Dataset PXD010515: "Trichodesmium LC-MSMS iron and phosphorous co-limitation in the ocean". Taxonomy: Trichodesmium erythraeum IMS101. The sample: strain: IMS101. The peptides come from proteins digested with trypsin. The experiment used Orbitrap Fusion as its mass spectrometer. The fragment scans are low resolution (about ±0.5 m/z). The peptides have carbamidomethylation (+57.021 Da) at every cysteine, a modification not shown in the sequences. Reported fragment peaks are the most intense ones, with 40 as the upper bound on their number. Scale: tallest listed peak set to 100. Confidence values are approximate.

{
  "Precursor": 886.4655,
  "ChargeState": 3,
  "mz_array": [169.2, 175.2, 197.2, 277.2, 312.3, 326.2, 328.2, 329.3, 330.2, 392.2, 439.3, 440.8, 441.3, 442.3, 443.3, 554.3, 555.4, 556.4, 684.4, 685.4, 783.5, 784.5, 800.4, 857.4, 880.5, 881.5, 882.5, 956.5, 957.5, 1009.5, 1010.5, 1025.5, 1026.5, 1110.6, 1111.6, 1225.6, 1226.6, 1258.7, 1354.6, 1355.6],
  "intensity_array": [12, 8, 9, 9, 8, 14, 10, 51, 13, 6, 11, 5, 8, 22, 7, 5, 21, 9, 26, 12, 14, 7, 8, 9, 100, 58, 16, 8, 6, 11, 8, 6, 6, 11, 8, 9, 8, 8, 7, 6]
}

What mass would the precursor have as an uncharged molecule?
2656.375 Da [(m/z − 1.00728) × 3].

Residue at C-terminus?
It is arginine (R).

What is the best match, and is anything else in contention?
1. VFGPASQLGVSLFEDTEPVELLPGR (confident, 99%)

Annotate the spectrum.
175.2: y1
329.3: y3
392.2: y7(2+)
441.3: y8(2+)
442.3: y4
443.3: y4 13C
555.4: y5
556.4: y5 13C
684.4: y6
685.4: y6 13C
783.5: y7
784.5: y7 13C
800.4: b8
857.4: b9
880.5: y8
881.5: y8 13C
956.5: b10
957.5: b10 13C
1009.5: y9
1010.5: y9 13C
1025.5: b11-18
1110.6: y10
1111.6: y10 13C
1225.6: y11
1226.6: y11 13C
1354.6: y12
1355.6: y12 13C

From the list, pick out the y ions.
y1, y3, y4, y5, y6, y7, y8, y9, y10, y11 and y12.